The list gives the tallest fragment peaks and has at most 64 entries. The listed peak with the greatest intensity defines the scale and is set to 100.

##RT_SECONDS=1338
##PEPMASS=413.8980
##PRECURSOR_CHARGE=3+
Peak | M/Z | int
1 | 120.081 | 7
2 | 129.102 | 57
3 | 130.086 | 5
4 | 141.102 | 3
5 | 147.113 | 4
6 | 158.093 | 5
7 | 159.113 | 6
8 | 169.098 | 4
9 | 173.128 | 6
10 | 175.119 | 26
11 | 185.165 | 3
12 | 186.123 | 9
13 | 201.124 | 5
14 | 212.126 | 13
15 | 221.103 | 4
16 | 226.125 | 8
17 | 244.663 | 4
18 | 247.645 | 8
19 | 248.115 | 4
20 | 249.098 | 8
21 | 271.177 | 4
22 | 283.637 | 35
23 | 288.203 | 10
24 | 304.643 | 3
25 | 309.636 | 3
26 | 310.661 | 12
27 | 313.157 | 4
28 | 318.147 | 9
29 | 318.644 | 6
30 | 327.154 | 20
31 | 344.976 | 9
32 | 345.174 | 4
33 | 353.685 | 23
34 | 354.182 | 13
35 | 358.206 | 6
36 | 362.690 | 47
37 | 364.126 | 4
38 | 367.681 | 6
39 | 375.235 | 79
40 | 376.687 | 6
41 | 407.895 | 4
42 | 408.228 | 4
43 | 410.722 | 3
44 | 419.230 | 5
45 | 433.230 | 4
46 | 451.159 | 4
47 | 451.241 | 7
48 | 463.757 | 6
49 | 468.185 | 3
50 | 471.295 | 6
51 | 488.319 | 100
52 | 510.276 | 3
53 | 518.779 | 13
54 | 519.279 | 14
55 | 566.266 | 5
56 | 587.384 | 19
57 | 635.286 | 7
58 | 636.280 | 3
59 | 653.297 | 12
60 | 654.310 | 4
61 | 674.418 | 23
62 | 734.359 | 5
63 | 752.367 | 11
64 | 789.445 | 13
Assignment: GKQHDSVLSLR
Confidence: almost certain
Could also be: nothing close
Modified residues: none
Elemental formula: C52H90N18O17
Calculated mass: 1238.6731 Da
Error: -0.8 ppm
Matched intensity: 66%
From protein: Beta-2-glycoprotein 1 (A0A8P4FW50)
Protein's organism: Dicentrarchus labrax
Order taken from the database: G1-K2
Fragment assignments: 175.119 = y1 +R; 288.203 = y2 +L; 375.235 = y3 +S; 488.319 = y4 +L; 244.663 = y4(2+); 587.384 = y5 +V; 674.418 = y6 +S; 789.445 = y7 +D; 463.757 = y8(2+) +H; 186.123 = b2 +GK; 451.241 = b4 +QH; 226.125 = b4(2+); 566.266 = b5 +D; 283.637 = b5(2+); 653.297 = b6 +S; 327.154 = b6(2+); 752.367 = b7 +V; 376.687 = b7(2+); 433.230 = b8(2+) +L; 158.093 = y1-17; 271.177 = y2-17; 358.206 = y3-17; 471.295 = y4-17; 518.779 = y9-18(2+); 169.098 = b2-17; 635.286 = b6-18; 636.280 = b6-17; 318.147 = b6-18(2+); 318.644 = b6-17(2+); 734.359 = b7-18; 367.681 = b7-18(2+); 407.895 = precursor-18(3+); 408.228 = precursor-17(3+); 173.128 = internal-LS-28; 201.124 = internal-LS; 468.185 = internal-QHDS; 519.279 = y9-18(2+) M+1

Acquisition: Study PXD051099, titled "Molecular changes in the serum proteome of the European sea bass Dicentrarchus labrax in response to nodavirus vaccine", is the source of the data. The sample derives from Dicentrarchus labrax. The digest was prepared with trypsin. The instrument in this experiment was Orbitrap Exploris 480.